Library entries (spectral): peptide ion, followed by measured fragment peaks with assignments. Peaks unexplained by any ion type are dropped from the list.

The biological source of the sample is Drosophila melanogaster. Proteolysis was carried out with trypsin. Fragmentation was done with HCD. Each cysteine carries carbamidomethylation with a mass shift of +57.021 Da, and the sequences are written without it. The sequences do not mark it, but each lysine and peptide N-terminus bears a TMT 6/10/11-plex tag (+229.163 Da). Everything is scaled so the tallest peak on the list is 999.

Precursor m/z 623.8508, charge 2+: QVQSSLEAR
101.07   87 imm Q
112.09   166 imm R-NH3
158.09   408 y1-NH3
175.12   999 y1
216.10   102 int QS
228.13   255 int VQ
228.15   73 y2-H2O
229.13   193 y2-NH3
230.17   938 whole tag
243.13   111 int LE
246.16   915 y2
330.23   416 a1
358.17   96 y3-NH3
358.23   764 b1
429.30   116 a2
457.30   340 b2
557.36   104 a3
585.36   301 b3
644.39   88 a4
662.35   143 y6
672.39   150 b4
731.42   108 a5
741.41   200 b5-H2O
759.42   209 b5
790.40   80 y7
854.49   84 b6-H2O
Posterior probability: 0.99

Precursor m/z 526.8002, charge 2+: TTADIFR
112.09   88 imm R-NH3
120.08   545 imm F
145.10   46 int TA-CO
158.09   265 y1-NH3
173.09   81 int TA
175.12   764 y1
201.12   79 int DI-CO
229.12   38 int DI
230.17   357 whole tag
233.16   133 int IF-CO
261.16   52 int IF
270.11   28 int TAD-H2O
288.12   204 int TAD
303.22   58 a1
305.16   252 y2-NH3
322.19   109 y2
331.22   101 b1
404.27   37 a2
418.24   43 y3-NH3
432.27   106 b2
435.27   426 y3
475.31   31 a3
503.30   115 b3
550.30   41 y4
600.32   25 b4-H2O
618.33   999 b4
621.34   38 y5
722.38   43 y6
731.41   26 b5
Posterior probability: 0.99